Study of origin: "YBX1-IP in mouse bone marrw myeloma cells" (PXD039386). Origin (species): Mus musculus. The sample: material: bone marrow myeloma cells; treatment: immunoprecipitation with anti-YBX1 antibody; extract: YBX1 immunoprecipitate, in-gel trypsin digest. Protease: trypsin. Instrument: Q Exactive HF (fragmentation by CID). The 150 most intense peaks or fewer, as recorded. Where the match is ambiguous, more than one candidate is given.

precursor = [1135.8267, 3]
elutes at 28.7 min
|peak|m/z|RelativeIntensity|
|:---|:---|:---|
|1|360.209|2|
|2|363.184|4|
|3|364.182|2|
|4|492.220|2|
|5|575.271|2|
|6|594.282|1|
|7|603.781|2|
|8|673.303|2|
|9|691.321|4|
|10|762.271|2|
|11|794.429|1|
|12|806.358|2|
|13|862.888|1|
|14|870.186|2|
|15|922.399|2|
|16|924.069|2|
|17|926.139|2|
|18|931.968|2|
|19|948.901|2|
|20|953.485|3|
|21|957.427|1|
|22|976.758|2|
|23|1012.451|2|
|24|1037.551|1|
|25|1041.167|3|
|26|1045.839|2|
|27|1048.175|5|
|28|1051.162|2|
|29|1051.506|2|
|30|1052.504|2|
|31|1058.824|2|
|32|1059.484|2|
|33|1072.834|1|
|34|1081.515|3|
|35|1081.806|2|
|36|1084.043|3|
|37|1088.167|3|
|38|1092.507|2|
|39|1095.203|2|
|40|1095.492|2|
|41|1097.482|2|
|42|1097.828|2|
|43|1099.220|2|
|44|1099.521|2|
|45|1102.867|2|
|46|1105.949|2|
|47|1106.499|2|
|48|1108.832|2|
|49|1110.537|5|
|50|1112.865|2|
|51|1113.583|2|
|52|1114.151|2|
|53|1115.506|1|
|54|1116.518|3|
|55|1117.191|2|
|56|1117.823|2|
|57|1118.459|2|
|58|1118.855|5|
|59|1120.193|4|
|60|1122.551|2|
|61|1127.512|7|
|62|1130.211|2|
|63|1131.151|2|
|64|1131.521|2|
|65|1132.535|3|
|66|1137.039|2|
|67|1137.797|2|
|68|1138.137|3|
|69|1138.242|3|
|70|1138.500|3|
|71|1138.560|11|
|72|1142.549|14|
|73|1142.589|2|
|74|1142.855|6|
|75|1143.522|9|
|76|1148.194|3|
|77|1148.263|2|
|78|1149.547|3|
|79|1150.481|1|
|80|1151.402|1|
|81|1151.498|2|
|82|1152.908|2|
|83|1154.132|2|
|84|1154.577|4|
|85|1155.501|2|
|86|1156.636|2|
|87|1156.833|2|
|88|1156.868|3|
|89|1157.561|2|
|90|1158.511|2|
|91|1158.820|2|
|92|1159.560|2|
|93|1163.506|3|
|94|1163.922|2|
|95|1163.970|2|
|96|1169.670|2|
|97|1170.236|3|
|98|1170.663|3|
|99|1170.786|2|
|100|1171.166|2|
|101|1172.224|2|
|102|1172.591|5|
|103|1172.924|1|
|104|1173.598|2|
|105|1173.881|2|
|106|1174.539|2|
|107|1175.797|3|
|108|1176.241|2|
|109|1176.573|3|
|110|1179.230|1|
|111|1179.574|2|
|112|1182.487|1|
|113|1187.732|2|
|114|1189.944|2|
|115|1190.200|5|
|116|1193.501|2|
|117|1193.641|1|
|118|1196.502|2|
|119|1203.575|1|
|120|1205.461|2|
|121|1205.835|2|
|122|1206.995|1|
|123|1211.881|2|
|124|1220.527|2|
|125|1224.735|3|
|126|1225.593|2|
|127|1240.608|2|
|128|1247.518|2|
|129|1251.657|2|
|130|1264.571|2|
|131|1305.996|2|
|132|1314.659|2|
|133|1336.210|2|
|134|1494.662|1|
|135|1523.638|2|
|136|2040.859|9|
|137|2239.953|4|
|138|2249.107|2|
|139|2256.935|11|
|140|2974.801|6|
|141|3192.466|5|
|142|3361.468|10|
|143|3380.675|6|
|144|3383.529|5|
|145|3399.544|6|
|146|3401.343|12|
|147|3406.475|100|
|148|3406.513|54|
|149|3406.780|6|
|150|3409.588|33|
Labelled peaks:
363.18 y3
575.27 y10(2+)
691.32 y6
794.43 b9
1052.50 y9
1131.52 y10-18
1132.54 y10-17
1138.56 b12
1149.55 y10
1247.52 y22-17(2+)
1264.57 y11
2040.86 b20
2256.94 b22
Call: ASAGHAVSITQDDGGADDWE[Carbamidomethyl]TDPDFVNDVSEK
Conf.: speculative
Other contenders: ASAGHAVSITQDDGGADD[Carbamidomethyl]WETDPDFVNDVSEK - speculative; ASAGHAVSITQDD[Carbamidomethyl]GGADDWETDPDFVNDVSEK - speculative; ASAGHAVSITQDDGGAD[Carbamidomethyl]DWETDPDFVNDVSEK - speculative
The fragments leave the site open.
Neutral mass: 3404.458 Da